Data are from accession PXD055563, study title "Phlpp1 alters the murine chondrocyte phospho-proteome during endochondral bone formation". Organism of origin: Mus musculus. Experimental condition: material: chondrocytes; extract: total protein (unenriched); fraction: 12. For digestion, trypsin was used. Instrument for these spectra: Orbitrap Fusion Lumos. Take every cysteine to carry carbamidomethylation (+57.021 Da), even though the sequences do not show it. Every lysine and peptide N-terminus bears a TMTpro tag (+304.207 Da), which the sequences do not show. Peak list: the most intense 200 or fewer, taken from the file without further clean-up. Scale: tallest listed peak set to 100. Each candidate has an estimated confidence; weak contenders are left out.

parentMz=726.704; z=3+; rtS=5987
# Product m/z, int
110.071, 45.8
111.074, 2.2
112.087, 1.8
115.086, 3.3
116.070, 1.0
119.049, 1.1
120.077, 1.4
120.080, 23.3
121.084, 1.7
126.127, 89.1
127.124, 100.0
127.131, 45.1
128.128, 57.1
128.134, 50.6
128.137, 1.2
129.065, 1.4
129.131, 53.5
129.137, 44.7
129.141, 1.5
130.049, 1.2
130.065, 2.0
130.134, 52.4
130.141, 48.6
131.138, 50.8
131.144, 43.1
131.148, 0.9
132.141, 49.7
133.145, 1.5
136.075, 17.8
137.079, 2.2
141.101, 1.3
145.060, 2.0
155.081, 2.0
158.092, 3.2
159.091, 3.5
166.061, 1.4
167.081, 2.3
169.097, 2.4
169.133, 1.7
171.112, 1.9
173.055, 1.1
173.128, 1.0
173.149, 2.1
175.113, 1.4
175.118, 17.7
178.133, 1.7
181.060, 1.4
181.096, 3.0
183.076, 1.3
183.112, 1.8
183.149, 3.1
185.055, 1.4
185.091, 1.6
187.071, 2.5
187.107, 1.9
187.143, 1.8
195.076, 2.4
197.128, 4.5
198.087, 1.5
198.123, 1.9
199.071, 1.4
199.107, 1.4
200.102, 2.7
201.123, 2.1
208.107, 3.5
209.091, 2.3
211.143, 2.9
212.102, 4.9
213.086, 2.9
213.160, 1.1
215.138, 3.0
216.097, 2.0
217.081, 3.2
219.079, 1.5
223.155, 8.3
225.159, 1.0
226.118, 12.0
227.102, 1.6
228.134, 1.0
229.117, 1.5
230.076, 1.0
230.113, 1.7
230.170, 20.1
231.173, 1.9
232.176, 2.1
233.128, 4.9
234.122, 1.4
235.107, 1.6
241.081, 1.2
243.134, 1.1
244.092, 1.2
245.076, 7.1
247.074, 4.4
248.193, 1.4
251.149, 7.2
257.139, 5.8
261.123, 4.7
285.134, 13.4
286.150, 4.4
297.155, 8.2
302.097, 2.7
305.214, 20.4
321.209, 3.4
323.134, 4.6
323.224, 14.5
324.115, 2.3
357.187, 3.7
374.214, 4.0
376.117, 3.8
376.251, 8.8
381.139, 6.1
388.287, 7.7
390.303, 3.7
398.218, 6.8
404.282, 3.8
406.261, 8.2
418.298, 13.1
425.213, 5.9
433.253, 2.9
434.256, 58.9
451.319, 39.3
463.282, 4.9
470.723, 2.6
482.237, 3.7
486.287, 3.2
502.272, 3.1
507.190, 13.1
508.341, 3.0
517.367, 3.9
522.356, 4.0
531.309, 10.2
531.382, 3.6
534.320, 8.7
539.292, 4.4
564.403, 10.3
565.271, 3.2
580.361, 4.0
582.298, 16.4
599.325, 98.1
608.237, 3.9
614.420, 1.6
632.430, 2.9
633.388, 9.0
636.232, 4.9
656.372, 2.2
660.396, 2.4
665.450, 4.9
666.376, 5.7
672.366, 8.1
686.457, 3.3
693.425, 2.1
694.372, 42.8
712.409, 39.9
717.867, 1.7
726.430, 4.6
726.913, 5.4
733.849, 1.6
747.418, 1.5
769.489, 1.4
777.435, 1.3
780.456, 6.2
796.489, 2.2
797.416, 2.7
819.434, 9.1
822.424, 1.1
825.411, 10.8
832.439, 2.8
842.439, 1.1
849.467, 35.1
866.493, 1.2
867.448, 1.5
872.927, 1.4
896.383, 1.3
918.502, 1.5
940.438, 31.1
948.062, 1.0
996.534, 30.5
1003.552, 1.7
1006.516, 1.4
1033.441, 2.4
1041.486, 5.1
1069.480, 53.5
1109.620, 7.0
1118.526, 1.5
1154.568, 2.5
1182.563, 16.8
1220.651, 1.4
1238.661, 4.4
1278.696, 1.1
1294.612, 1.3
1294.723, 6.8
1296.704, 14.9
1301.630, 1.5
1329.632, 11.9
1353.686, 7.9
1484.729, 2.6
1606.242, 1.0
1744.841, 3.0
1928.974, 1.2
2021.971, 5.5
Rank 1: EPYMDEIFHLPQAQR, probability 0.99
Formula: C92[13C]7H149N23[15N]2O28S
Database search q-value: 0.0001
Observed mass: 2177.090 Da
Stretches of unproven order: A13-Q14
What each peak is: [(110.071, "imm(H)"), (111.074, "imm(H) iso1"), (112.087, "imm(R-NH3)"), (120.080, "imm(F)"), (121.084, "imm(F) iso1"), (126.127, "reporter ion"), (127.124, "reporter ion"), (127.131, "reporter ion"), (128.128, "reporter ion"), (128.134, "reporter ion"), (128.137, "reporter ion"), (129.131, "reporter ion"), (129.137, "reporter ion"), (129.141, "reporter ion"), (130.134, "reporter ion"), (130.141, "reporter ion"), (131.138, "reporter ion"), (131.144, "reporter ion"), (131.148, "reporter ion"), (132.141, "reporter ion"), (133.145, "reporter ion"), (136.075, "imm(Y)"), (137.079, "imm(Y) iso1"), (158.092, "y(1)-NH3"), (175.118, "y(1)"), (183.149, "int. LP-CO"), (198.123, "int. PQ-CO"), (200.102, "int. QA"), (211.143, "int. LP"), (215.138, "int. EI-CO"), (217.081, "int. DE-CO"), (219.079, "int. MD-CO"), (223.155, "int. HL-CO"), (226.118, "int. PQ"), (233.128, "int. PY-CO"), (243.134, "int. EI"), (245.076, "int. DE"), (247.074, "int. MD"), (251.149, "int. HL"), (257.139, "int. FH-CO"), (261.123, "int. PY"), (285.134, "int. FH"), (286.150, "y(2)-NH3"), (297.155, "int. PQA"), (305.214, "whole tag"), (357.187, "y(3)-NH3"), (374.214, "y(3)"), (376.117, "int. MDE"), (398.218, "int. IFH"), (406.261, "a(1)"), (425.213, "int. PQAQ"), (434.256, "b(1)"), (502.272, "y(4)"), (507.190, "int. PYMD"), (531.309, "b(2)"), (582.298, "y(5)-NH3"), (599.325, "y(5)"), (636.232, "int. PYMDE"), (666.376, "a(3)"), (694.372, "b(3)"), (712.409, "y(6)"), (733.849, "b(9)++"), (797.416, "a(4)"), (825.411, "b(4)"), (832.439, "y(7)-NH3"), (849.467, "y(7)"), (872.927, "y(14)++"), (940.438, "b(5)"), (996.534, "y(8)"), (1041.486, "a(6)"), (1069.480, "b(6)"), (1109.620, "y(9)"), (1154.568, "a(7)"), (1182.563, "b(7)"), (1220.651, "y(10)-H2O"), (1238.661, "y(10)"), (1301.630, "a(8)"), (1329.632, "b(8)"), (1353.686, "y(11)"), (1484.729, "y(12)"), (1744.841, "y(14)")]